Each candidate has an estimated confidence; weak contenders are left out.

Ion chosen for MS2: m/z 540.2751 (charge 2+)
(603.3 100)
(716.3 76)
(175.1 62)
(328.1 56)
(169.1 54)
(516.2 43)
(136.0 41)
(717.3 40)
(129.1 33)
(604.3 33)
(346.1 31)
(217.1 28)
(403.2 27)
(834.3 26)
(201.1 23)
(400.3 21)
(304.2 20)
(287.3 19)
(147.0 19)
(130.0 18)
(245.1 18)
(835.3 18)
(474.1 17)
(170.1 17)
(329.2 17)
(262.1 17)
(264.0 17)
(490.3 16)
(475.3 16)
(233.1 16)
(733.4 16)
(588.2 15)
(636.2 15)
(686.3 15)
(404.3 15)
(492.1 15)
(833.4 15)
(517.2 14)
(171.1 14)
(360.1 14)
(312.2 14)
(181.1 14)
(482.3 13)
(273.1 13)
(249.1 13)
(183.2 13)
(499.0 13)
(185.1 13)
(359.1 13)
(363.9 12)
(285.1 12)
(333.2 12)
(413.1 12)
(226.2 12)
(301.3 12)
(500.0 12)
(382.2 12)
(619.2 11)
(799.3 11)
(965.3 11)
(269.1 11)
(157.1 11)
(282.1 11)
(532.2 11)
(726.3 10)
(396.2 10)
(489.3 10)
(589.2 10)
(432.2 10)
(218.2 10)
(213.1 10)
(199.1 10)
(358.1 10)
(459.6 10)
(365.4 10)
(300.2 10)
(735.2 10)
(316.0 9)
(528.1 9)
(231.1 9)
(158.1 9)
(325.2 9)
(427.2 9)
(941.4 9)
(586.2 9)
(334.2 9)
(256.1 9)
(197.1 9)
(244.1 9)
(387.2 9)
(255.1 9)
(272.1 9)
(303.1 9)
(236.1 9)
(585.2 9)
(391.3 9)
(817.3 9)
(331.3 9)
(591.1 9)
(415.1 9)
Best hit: ESM[+15.9949]LSLVER
Conf.: very high
Close rivals: none in contention
Formula: C44H78N12O17S
Cleavages seen: 7 of 8
Source protein: GTP-binding protein Rit2 (Rit2, P70425)
Protein's organism: Mus musculus
Assigned peaks:
mz,ion
157.1,y1-H2O
175.1,y1
199.1,b2-H2O
217.1,b2
304.2,y2
346.1,b3-H2O
403.2,y3
516.2,y4
517.2,y4 isotope
603.3,y5
604.3,y5 isotope
716.3,y6
717.3,y6 isotope

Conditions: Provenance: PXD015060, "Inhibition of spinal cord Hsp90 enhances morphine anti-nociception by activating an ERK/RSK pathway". The biological material was derived from Mus musculus. Experimental condition: material: spinal cord lysate; extract: SDS-PAGE gel slice, in-gel trypsin digest. Run on Orbitrap Fusion Lumos. Fragment m/z values are accurate only to about 0.5.